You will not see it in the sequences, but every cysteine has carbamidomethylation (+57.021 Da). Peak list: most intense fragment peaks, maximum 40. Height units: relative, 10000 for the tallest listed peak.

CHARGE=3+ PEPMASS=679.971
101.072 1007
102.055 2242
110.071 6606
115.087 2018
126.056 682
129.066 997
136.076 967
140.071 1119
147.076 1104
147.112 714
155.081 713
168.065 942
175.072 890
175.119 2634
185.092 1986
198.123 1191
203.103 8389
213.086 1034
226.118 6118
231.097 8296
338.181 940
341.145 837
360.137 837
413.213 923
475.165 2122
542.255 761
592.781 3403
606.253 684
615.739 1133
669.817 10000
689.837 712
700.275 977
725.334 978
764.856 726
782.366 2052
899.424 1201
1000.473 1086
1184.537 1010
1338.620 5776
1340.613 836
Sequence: TEEDPQPGPSTSNGVEHEK - 0.99
PTMs: none | Bonds covered: 10 of 18 | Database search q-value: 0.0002 | Precursor neutral mass: 2036.891 Da | Residues whose order the peaks leave open: T1-E2, P5-Q6, P7-G8, P9-S10, S12-V15, H17-E18
Peaks accounted for:
101.072 1007 (immonium Q)
102.055 2242 (immonium E)
110.071 6606 (immonium H)
115.087 2018 (none)
126.056 682 (none)
129.066 997 (none)
136.076 967 (none)
140.071 1119 (none)
147.076 1104 (none)
147.112 714 (y1)
155.081 713 (PG internal)
168.065 942 (none)
175.072 890 (none)
175.119 2634 (none)
185.092 1986 (PS internal)
198.123 1191 (PQ-28 internal)
203.103 8389 (a2)
213.086 1034 (b2-18)
226.118 6118 (PQ internal)
231.097 8296 (b2)
338.181 940 (none)
341.145 837 (DPQ internal)
360.137 837 (b3)
413.213 923 (y3)
475.165 2122 (b4)
542.255 761 (y4)
592.781 3403 (y11^2+)
606.253 684 (none)
615.739 1133 (none)
669.817 10000 (y13^2+)
689.837 712 (none)
700.275 977 (b6)
725.334 978 (y14-17^2+)
764.856 726 (none)
782.366 2052 (y15^2+)
899.424 1201 (y8)
1000.473 1086 (y9)
1184.537 1010 (y11)
1338.620 5776 (y13)
1340.613 836 (none)

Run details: The specimen is from Aedes aegypti aegypti. Recorded for this sample: material: eggshell from mature ovarian follicles; extract: 6 M guanidine hydrochloride extraction, gel band; time: 4 days after blood meal. For digestion, trypsin was used. These spectra were measured on Q Exactive Plus.